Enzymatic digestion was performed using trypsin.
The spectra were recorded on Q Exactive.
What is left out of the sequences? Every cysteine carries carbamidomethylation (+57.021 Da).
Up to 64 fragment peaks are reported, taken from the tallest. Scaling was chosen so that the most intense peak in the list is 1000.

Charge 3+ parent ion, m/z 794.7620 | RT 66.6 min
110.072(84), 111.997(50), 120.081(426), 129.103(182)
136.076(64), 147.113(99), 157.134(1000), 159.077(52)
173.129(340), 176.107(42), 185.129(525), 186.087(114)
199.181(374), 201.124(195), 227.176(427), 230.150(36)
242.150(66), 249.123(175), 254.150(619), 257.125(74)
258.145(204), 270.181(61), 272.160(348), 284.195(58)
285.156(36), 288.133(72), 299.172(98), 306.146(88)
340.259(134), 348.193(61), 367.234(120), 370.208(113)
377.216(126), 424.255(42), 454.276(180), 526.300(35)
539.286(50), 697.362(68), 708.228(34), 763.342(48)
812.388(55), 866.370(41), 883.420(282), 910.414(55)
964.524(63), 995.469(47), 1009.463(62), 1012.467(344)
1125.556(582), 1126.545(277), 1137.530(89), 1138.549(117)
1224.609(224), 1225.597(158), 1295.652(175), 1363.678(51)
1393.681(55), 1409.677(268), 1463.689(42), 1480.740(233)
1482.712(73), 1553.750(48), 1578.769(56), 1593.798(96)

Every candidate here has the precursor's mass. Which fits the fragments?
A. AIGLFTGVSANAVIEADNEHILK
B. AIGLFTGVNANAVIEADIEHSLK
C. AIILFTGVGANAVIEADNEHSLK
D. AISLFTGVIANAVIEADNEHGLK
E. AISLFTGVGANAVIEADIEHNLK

Pick D, AISLFTGVIANAVIEADNEHGLK. Number of matched b and y ions: 4 for A, 3 for B, 2 for C, 14 for D and 5 for E.

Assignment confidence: 99%
Identified fragments: {"110.072": "imm. H", "120.081": "imm. F", "129.103": "y1-H2O", "147.113": "y1", "157.134": "a2", "159.077": "int(TG)", "173.129": "int(IS-CO)", "185.129": "b2", "186.087": "int(AN)", "201.124": "int(IS)", "249.123": "int(FT)", "254.150": "b3-H2O", "257.125": "int(ANA)", "258.145": "int(TGV)", "270.181": "int(GVI)", "272.160": "b3", "284.195": "int(VIA)", "285.156": "int(NAV)", "288.133": "int(FTG-H2O)", "299.172": "int(IAN)", "306.146": "int(FTG)", "348.193": "int(SLF)", "367.234": "b4-H2O", "370.208": "int(IANA)", "454.276": "y4", "697.362": "y6", "812.388": "y7", "883.420": "y8", "1012.467": "y9", "1125.556": "y10", "1224.609": "y11", "1295.652": "y12", "1409.677": "y13", "1463.689": "y14-NH3", "1480.740": "y14", "1593.798": "y15"}